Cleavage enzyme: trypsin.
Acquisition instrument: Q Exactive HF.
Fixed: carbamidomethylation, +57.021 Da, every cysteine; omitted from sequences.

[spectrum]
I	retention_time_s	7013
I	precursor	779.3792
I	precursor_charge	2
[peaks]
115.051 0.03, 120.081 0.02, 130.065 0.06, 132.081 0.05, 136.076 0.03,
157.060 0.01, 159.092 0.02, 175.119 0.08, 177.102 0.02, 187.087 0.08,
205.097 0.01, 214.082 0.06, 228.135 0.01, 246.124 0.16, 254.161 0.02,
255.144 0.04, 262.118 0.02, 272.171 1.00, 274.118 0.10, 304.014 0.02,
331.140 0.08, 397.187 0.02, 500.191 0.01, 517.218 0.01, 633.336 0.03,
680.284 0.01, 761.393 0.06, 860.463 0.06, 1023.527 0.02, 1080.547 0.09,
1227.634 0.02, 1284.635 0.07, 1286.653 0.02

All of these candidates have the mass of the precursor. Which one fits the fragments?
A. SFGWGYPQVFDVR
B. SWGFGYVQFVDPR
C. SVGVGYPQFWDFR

Select B (SWGFGYVQFVDPR). Matched b and y fragment ions: 4 for A, 10 for B and 1 for C.

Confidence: 99%
Fragment annotation: 175.119 -> y1 | 272.171 -> y2 | 633.336 -> y5 | 761.393 -> y6 | 860.463 -> y7 | 1023.527 -> y8 | 1080.547 -> y9 | 1284.635 -> y11 | 274.118 -> b2 | 331.140 -> b3 | 254.161 -> y2-18 | 255.144 -> y2-17 | 517.218 -> b5-18 | 680.284 -> b6-18 | 246.124 -> a2 | 177.102 -> internal-GF-28 | 205.097 -> internal-GF | 228.135 -> internal-VQ | 262.118 -> internal-GFG | 120.081 -> imm. F | 136.076 -> imm. Y | 159.092 -> imm. W